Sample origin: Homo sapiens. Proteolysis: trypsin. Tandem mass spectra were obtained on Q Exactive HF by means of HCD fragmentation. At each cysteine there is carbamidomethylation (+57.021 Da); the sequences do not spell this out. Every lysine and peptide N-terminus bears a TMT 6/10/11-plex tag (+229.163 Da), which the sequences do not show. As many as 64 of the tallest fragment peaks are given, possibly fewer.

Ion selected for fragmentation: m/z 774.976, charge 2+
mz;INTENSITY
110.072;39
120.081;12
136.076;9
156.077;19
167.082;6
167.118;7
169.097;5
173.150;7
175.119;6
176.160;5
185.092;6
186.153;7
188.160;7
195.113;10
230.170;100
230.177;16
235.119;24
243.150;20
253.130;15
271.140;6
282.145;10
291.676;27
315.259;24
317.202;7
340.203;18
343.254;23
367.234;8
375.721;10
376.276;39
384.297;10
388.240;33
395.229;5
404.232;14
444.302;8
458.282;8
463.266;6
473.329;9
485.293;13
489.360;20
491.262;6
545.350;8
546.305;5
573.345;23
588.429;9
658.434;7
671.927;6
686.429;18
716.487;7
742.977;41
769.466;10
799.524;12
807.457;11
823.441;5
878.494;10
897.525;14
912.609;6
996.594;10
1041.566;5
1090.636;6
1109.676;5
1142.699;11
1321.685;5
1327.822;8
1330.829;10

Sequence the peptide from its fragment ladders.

At charge 2+, a precursor m/z of 774.976 gives a neutral mass of 1547.937 Da.

y series, read from the C-terminus, starting from water plus a proton (19.018):
y1 376.276: +357.258 = K(+229.16)
y2 489.360: +113.084 = L/I
y3 588.429: +99.069 = V
y4 716.487: +128.058 = Q
Subtract the last y ion from the whole peptide (MH+): 832.46 = residues left unassigned

b series, reading in from the N-terminus, initial value a proton (1.007):
b1 343.254: +342.247 = L/I with the terminal +229.16
b2 444.302: +101.048 = T
b3 573.345: +129.043 = E
b4 686.429: +113.084 = L/I

Between the cleavages of b 686.429 and y 716.487, by the precursor mass: 147.04 = M(+15.99)

Record: peptide ITELM[Oxidation]QVLK, matched; mass 1547.936 Da, calculated. Caveat: nothing in these steps tells L from I.

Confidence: 99%
Fragment ions: 230.170 -> cleaved tag, 742.977 -> parent-CH4SO^2+, 376.276 -> y1, 315.259 -> a1, 573.345 -> b3, 343.254 -> b1, 489.360 -> y2, 686.429 -> b4, 897.525 -> b6-CH4SO, 799.524 -> y5-CH4SO, 1142.699 -> y8-CH4SO, 769.466 -> b5-CH4SO, 996.594 -> b7-CH4SO, 588.429 -> y3, 444.302 -> b2, 545.350 -> a3, 716.487 -> y4, 658.434 -> a4, 912.609 -> y6-CH4SO, 1109.676 -> b8-CH4SO